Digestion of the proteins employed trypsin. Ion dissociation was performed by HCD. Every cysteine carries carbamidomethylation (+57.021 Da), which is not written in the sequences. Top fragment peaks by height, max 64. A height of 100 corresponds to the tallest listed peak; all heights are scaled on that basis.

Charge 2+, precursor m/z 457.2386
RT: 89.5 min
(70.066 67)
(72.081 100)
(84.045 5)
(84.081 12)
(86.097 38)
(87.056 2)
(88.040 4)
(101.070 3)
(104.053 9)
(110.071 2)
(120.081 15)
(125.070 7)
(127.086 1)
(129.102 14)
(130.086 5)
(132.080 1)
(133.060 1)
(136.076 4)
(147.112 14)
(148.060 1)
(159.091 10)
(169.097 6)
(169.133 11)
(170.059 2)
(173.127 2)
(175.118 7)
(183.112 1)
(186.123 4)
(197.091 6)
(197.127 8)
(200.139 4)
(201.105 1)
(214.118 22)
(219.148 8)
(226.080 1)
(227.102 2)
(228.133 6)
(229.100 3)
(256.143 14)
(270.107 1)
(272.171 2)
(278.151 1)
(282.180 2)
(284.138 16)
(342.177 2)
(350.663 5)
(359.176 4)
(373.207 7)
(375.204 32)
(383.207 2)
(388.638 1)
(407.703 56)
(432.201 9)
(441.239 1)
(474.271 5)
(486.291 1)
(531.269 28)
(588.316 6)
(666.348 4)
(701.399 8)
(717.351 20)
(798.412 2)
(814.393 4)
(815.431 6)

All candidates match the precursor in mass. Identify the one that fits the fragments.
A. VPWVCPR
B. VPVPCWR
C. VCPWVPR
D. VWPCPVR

A (VPWVCPR). Totals of matched b and y ions: 10 for A, 6 for B, 4 for C and 5 for D.

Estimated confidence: confident
Matched peaks: immonium P 70.07, immonium V 72.08, immonium W 159.09, a2 169.13, y1 175.12, b2 197.13, int PW-CO 256.14, y2 272.17, int PW 284.14, y5-NH3++ 350.66, y5++ 359.18, b3 383.21, y6++ 407.70, y3 432.20, y4 531.27, y5 717.35, y6 814.39